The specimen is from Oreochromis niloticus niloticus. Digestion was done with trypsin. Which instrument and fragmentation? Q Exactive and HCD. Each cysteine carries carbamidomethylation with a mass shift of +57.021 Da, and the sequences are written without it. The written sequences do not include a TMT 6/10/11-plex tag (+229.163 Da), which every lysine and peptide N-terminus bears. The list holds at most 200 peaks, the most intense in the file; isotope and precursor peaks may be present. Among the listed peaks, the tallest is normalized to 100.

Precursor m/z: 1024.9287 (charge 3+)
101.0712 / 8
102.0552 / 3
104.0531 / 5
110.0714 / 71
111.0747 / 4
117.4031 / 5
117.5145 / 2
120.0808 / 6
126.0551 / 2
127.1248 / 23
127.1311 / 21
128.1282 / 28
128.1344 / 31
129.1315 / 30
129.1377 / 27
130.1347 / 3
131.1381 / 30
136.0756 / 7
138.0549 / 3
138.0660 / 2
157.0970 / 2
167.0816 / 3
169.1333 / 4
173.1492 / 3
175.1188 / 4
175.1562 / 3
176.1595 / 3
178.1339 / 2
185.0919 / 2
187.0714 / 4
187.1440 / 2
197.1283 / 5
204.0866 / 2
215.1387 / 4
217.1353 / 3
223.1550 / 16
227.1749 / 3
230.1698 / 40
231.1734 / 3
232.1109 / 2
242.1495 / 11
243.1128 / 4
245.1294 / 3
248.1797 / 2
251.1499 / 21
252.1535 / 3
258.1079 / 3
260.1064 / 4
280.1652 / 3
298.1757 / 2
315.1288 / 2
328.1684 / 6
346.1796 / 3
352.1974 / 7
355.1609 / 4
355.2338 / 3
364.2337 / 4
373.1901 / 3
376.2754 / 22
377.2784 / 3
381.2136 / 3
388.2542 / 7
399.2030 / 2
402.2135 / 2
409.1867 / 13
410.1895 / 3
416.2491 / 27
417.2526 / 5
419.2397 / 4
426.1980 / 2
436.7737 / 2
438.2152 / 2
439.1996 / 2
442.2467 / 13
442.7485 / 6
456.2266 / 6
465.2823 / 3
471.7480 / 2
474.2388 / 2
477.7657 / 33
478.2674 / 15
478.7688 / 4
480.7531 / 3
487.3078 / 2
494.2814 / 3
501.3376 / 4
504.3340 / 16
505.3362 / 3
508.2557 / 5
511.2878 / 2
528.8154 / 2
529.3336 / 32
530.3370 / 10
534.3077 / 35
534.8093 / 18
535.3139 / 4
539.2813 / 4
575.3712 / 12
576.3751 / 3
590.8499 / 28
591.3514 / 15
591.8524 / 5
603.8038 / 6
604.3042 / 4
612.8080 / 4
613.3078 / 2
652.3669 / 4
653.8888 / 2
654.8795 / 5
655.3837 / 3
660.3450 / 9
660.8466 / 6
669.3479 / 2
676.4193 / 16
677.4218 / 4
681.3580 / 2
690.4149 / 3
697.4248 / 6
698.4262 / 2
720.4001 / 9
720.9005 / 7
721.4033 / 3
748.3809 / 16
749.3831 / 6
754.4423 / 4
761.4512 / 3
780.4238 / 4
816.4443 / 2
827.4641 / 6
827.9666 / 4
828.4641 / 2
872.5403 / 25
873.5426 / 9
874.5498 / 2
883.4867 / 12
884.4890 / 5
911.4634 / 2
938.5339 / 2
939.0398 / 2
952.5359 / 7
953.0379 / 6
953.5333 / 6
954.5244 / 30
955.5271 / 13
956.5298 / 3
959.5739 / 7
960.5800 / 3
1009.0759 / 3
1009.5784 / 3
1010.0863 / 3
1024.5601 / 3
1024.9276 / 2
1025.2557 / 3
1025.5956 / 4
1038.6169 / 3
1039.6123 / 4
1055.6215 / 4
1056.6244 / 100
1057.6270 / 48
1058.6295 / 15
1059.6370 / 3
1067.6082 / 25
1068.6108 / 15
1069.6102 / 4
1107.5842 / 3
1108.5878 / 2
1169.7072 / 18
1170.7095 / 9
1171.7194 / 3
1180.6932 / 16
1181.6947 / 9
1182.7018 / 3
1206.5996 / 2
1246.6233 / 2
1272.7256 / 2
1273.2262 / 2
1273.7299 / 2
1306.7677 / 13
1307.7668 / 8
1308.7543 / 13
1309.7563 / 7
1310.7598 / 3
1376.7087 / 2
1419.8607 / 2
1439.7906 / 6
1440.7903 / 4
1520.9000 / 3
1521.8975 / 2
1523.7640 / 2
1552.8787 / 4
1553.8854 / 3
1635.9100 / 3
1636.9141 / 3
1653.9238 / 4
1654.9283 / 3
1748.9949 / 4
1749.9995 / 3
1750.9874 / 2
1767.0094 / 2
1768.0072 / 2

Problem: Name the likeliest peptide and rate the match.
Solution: WLPAGEALLQMITIHLPSPVTAQK
How sure: 99%
Other contenders: none found

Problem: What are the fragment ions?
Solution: 376.2754 y1 +K | 504.3340 y2 +Q | 575.3712 y3 +A | 676.4193 y4 +T | 872.5403 y6 +PV | 436.7737 y6++ | 959.5739 y7 +S | 1056.6244 y8 +P | 528.8154 y8++ | 1169.7072 y9 +L | 1306.7677 y10 +H | 653.8888 y10++ | 1419.8607 y11 +I | 1520.9000 y12 +T | 1272.7256 y22++ | 416.2491 b1 +W | 529.3336 b2 +L | 697.4248 b4 +PA | 754.4423 b5 +G | 883.4867 b6 +E | 954.5244 b7 +A | 1067.6082 b8 +L | 1180.6932 b9 +L | 1308.7543 b10 +Q | 1439.7906 b11 +M | 1552.8787 b12 +I | 1653.9238 b13 +T | 1767.0094 b14 +I | 952.5359 b15++ +H | 1009.0759 b16++ +L | 487.3078 y2-NH3 | 1038.6169 y8-H2O | 938.5339 y15-NH3++ | 1635.9100 b13-H2O | 1748.9949 b14-H2O | 501.3376 a2 | 1039.6123 a8 | 1024.9276 prec+++ | 157.0970 internal PS-CO | 167.0816 internal PS-H2O | 169.1333 internal PV-CO | 185.0919 internal PS | 187.0714 internal GE | 187.1440 internal IT-CO | 197.1283 internal PV | 215.1387 internal IT | 217.1353 internal MI-CO | 223.1550 internal IH-CO | 227.1749 internal LL | 232.1109 internal QM-CO | 242.1495 internal LQ | 245.1294 internal MI | 251.1499 internal IH | 258.1079 internal AGE | 260.1064 internal QM | 280.1652 internal LPS-H2O | 298.1757 internal LPS | 328.1684 internal MIT-H2O | 346.1796 internal MIT | 352.1974 internal TIH | 355.1609 internal PAGE | 355.2338 internal LLQ | 364.2337 internal IHL | 373.1901 internal LQM | 381.2136 internal PSPV | 426.1980 internal PAGEA | 465.2823 internal ITIH | 474.2388 internal QMIT | 539.2813 internal PAGEAL | 101.0712 imm. Q | 102.0552 imm. E | 104.0531 imm. M | 110.0714 imm. H | 230.1698 tag ion | 127.1248 reporter ion | 127.1311 reporter ion | 128.1282 reporter ion | 128.1344 reporter ion | 129.1315 reporter ion | 129.1377 reporter ion | 130.1347 reporter ion | 131.1381 reporter ion | 111.0747 imm. H isotope | 231.1734 tag ion isotope | 252.1535 internal IH isotope | 377.2784 y1 isotope | 417.2526 b1 isotope | 505.3362 y2 isotope | 530.3370 b2 isotope | 576.3751 y3 isotope | 677.4218 y4 isotope | 698.4262 b4 isotope | 873.5426 y6 isotope | 874.5498 y6 2nd isotope | 884.4890 b6 isotope | 939.0398 y15-NH3++ isotope | 953.0379 b15++ isotope | 953.5333 b15++ 2nd isotope | 955.5271 b7 isotope | 956.5298 b7 2nd isotope | 960.5800 y7 isotope | 1009.5784 b16++ isotope | 1010.0863 b16++ 2nd isotope | 1025.2557 prec+++ isotope | 1025.5956 prec+++ 2nd isotope | 1057.6270 y8 isotope | 1058.6295 y8 2nd isotope | 1059.6370 y8 3rd isotope | 1068.6108 b8 isotope | 1069.6102 b8 2nd isotope | 1170.7095 y9 isotope | 1171.7194 y9 2nd isotope | 1181.6947 b9 isotope | 1182.7018 b9 2nd isotope | 1273.2262 y22++ isotope | 1273.7299 y22++ 2nd isotope | 1307.7668 y10 isotope | 1309.7563 b10 isotope | 1310.7598 b10 2nd isotope | 1440.7903 b11 isotope | 1521.8975 y12 isotope | 1553.8854 b12 isotope | 1636.9141 b13-H2O isotope | 1654.9283 b13 isotope | 1749.9995 b14-H2O isotope | 1768.0072 b14 isotope
Likely co-fragmented peptide: YTPPGAGSYTIMVLFADQAIPMTPFR, charge 3, m/z 1025.20; its peaks: 175.1188 y1 | 419.2397 y3 | 494.2814 b2 | 748.3809 y6 | 816.4443 b6 | 1246.6233 y11